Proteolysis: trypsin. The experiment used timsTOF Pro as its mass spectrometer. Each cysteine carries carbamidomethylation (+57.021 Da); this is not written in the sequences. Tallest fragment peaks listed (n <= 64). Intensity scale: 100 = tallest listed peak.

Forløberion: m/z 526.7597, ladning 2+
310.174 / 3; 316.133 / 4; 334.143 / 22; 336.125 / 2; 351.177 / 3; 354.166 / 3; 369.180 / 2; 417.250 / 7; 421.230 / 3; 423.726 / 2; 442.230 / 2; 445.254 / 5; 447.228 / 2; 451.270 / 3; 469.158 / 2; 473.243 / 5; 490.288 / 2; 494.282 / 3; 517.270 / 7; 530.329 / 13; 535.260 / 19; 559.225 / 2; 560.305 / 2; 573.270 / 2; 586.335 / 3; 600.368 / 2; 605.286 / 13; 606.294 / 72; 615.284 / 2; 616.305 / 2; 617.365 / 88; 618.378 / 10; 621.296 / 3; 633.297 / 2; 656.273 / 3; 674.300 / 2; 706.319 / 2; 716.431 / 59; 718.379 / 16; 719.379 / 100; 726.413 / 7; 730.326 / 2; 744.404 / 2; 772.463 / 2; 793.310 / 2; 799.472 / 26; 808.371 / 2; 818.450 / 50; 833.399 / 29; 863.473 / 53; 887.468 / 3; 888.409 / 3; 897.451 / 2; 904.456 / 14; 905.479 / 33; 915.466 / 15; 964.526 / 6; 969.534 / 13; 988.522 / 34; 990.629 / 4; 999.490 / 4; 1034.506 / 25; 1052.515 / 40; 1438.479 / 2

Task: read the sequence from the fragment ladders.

The precursor is at m/z 526.7597, its charge is 2+, and its neutral mass is 1051.505 Da.

y ions in order from the C-terminus, measured from water plus a proton (19.018):
y 535.260: +516.242 = an unresolved gap
y 606.294: +71.034 = A
y 719.379: +113.085 = L/I
y 818.450: +99.071 = V
y 905.479: +87.029 = S
From the final y ion to the whole peptide (MH+): 147.03 = M(+15.99)

The b ions, taken from the N-terminus, build up from a proton (1.007):
b 334.143: +333.136 = perhaps F + W (order unknown)
b 447.228: +113.085 = L/I
b 633.297: +186.069 = perhaps W, or A + D, or E + G (order unknown)
b 793.310: +160.013 = C(+57.02)
Final b -> MH+ less water: 241.19 = perhaps K + L/I (order unknown)

From b 633.297, y 535.260 and the neutral mass: 115.04 = D

Partial sequence: M(ox)SVLADC[241.19 Da]. L stands for leucine or isoleucine, which have the same mass.

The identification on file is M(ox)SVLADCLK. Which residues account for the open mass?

241.19 = LK (calculated 241.179)
The peptide's calculated mass is 1051.504 Da.

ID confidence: 99%
Labelled peaks:
535.26  y4
606.29  y5
719.38  y6
818.45  y7
905.48  y8
334.14  b3
447.23  b4
633.30  b6
793.31  b7
887.47  y8-H2O
316.13  b3-H2O
615.28  b6-H2O
888.41  b8-H2O
1052.52  precursor
Further peaks fit a co-eluting peptide: STM(ox)VSLLER/2 at m/z 526.28, with b3 336.13, y3 417.25, y4 530.33, y5 617.37, y6 716.43, y7 863.47